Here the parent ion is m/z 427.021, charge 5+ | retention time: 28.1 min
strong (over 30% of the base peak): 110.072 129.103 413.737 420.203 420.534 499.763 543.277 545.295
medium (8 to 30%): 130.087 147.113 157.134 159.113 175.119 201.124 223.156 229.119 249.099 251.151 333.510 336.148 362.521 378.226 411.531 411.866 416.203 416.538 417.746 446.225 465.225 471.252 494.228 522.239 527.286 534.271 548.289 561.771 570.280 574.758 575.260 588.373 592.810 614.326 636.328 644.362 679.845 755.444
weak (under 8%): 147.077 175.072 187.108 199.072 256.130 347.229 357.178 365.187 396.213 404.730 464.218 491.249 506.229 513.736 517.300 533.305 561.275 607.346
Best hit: KTDTVVESSVSGDHSGTLRR
Posterior probability: 99%
Calculated mass: 2130.0665 Da; Matched intensity: 50%; Bond coverage: 11 of 19; Protein's organism: Homo sapiens; Observed mass: 2130.069 Da; Order not shown by the fragments: K1-T4, H14-R19
Interpreted peaks:
mz,ion
543.28,y10^2+
413.74,y7^2+
545.30,b5
110.07,imm. H
499.76,y9^2+
159.11,int(SV-CO)
534.27,y10-H2O^2+
527.29,b5-H2O
362.52,y10^3+
592.81,y11^2+
446.23,b4
644.36,b6
471.25,y8^2+
679.85,y13^2+
201.12,int(TV)
175.12,y1
636.33,y12^2+
229.12,int(VE)
333.51,y9^3+
404.73,y7-H2O^2+
491.25,y9-NH3^2+
187.11,int(SV)
147.08,int(SS-CO)
517.30,a5
175.07,int(SS)

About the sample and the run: The sample was sourced from Homo sapiens. Digest: trypsin. Fragment ions were generated by HCD.